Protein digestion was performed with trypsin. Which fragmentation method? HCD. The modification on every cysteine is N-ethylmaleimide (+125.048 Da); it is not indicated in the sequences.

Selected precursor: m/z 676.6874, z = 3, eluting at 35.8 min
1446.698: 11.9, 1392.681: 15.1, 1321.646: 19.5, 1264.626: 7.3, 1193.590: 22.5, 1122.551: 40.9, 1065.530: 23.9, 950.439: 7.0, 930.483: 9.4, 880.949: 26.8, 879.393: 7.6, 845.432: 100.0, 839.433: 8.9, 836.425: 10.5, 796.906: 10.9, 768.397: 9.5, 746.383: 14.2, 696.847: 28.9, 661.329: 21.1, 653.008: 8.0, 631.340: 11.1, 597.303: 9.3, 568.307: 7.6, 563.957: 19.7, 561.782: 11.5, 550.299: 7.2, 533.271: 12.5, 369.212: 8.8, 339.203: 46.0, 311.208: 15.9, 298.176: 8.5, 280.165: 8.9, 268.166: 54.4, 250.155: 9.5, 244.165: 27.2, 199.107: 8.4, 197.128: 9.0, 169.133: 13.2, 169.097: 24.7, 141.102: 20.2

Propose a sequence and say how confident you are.
APVAPTVAGAAGPEAHSSAAAPK 99%

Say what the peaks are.
845.432  y19++
268.166  b3+
339.203  b4+
1122.551  y12+
696.847  y16++
244.165  y2+
880.949  y20++
169.097  b2+
1065.530  y11+
1193.590  y13+
661.329  y15++
141.102  a2+
1321.646  y15+
311.208  a4+
1392.681  y16+
746.383  y17++
169.133  PV-CO internal
533.271  y11++
561.782  y12++
631.340  y7+
796.906  y18++
836.425  y19-H2O++
250.155  b3-H2O+
768.397  y8+
930.483  y21++
597.303  y13++
197.128  PV internal
839.433  y9+
369.212  y4-NH3+
298.176  y3-NH3+
199.107  PT internal
653.008  y22+++
1264.626  y14+